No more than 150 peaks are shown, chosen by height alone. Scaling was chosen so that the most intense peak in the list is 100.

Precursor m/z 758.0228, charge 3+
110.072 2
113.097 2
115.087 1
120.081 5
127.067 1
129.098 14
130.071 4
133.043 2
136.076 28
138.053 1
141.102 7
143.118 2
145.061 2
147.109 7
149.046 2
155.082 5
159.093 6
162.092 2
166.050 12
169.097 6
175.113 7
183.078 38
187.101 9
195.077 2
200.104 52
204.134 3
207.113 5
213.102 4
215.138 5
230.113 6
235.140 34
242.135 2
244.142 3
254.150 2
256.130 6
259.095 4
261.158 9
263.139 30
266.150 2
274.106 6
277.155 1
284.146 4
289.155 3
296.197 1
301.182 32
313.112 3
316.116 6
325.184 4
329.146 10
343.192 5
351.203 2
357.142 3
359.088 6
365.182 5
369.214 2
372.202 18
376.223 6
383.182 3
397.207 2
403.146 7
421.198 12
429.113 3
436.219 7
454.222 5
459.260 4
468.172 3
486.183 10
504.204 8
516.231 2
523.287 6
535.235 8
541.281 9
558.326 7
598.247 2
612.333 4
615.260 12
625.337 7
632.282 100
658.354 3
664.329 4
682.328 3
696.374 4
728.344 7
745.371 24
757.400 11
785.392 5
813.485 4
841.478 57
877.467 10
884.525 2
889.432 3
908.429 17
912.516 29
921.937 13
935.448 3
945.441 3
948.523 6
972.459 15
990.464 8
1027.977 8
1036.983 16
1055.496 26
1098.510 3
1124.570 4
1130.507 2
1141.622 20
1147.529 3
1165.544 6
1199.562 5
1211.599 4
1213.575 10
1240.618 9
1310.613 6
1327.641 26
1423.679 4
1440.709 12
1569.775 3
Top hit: AQETSGEEISK[Carbamidomethyl]FYLPNC[Carbamidomethyl]NK (fairly confident, 90%)
Mods: carbamidomethylation on K11 and carbamidomethylation on C17
Formula: C97H150N26O35S
Theoretical neutral mass: 2271.0478 Da
Cleavages seen: 13 of 18
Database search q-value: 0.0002
From protein: Insulin-like growth factor-binding protein 1 (IGFBP1, P08833)
Organism: Homo sapiens
Order taken from the database: A1-Q2, S5-E7, N16-C17, N18-K19
Annotated peaks: 120.081 F immonium, 133.043 C(cam) immonium, 136.076 Y immonium, 145.061 internal SG, 183.078 b(2)-NH3+, 200.104 b(2)+, 259.095 internal EE, 261.158 y(2)+, 274.106 internal SGE, 277.155 internal YL, 316.116 internal GEE, 329.146 b(3)+, 403.146 internal SGEE, 535.235 y(4)+, 615.260 y(5)-NH3+, 632.282 y(5)+, 664.329 y(10)++, 728.344 y(6)-NH3+, 745.371 y(6)+, 785.392 y(12)++, 908.429 y(7)+, 921.937 y(15)++, 972.459 y(16)++, 1027.977 y(17)-H2O++, 1036.983 y(17)++, 1055.496 y(8)+, 1199.562 b(11)-H2O+, 1240.618 y(9)+, 1310.613 y(10)-NH3+, 1327.641 y(10)+, 1440.709 y(11)+, 1569.775 y(12)+

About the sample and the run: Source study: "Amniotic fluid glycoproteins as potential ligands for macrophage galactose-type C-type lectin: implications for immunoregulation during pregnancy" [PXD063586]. Species: Homo sapiens. Lectin (MGL, WFL, VVL) pull-down from amniotic fluid; TCEP reduction, MMTS alkylation, trypsin digestion; Evosep One with PepSep C18 column (44 or 88 min gradient); Orbitrap Exploris 480, positive mode, DDA top 40, HCD. Proteolysis: trypsin. What were the spectra measured on? Orbitrap Exploris 480.